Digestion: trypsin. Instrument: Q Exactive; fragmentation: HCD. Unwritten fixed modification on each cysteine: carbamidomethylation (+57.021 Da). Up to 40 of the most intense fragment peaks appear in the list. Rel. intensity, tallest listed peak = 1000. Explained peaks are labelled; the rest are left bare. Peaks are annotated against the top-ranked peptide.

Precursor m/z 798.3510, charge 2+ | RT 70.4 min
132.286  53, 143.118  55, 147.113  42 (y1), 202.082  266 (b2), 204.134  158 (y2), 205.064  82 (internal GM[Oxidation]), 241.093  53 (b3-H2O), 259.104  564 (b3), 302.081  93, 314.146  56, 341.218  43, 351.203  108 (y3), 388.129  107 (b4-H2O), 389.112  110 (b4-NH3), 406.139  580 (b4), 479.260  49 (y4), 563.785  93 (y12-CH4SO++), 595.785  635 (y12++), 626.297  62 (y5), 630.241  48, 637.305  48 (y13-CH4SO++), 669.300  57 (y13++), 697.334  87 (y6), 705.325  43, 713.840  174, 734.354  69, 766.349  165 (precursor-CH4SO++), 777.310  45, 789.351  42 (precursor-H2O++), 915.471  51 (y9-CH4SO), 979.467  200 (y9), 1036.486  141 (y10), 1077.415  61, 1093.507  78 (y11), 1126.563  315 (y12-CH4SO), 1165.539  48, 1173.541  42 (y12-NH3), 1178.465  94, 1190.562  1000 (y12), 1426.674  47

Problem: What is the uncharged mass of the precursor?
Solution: Subtract 1.00728 from the m/z and multiply the result by 2: 1594.687 Da.

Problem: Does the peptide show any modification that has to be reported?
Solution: Modified: yes (oxidation on M4 and oxidation on M12).

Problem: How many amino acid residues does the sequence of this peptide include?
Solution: 16 residues in total.

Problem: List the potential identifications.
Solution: NSGM[Oxidation]PGGPGQAM[Oxidation]QFGK
Est. probability: 0.99
Other contenders: none close

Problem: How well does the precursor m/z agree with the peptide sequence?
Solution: The calculated m/z is 798.3507, so the error is +0.4 ppm.

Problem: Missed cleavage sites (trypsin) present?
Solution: The peptide contains none.

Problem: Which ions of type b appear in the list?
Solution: b2, b3 and b4.